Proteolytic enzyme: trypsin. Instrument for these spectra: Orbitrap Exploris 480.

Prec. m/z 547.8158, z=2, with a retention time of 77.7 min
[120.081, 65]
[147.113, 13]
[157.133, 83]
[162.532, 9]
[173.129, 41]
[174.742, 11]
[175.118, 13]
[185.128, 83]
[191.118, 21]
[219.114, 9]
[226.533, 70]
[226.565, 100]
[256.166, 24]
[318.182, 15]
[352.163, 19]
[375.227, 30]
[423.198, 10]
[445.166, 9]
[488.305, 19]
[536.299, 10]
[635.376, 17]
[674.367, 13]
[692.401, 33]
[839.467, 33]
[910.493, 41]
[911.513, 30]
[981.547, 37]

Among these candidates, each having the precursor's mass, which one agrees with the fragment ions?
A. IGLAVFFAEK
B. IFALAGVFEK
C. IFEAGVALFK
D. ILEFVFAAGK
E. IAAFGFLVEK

Option E. A count of matched b and y ions gives 2 for A, 2 for B, 2 for C, 2 for D and 10 for E.

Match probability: 0.99
Annotation:
147.113 → y1
375.227 → y3
488.305 → y4
635.376 → y5
692.401 → y6
839.467 → y7
910.493 → y8
981.547 → y9
185.128 → b2
256.166 → b3
157.133 → a2
191.118 → int AF-CO
219.114 → int AF
318.182 → int GFL
352.163 → int FGF
120.081 → immonium F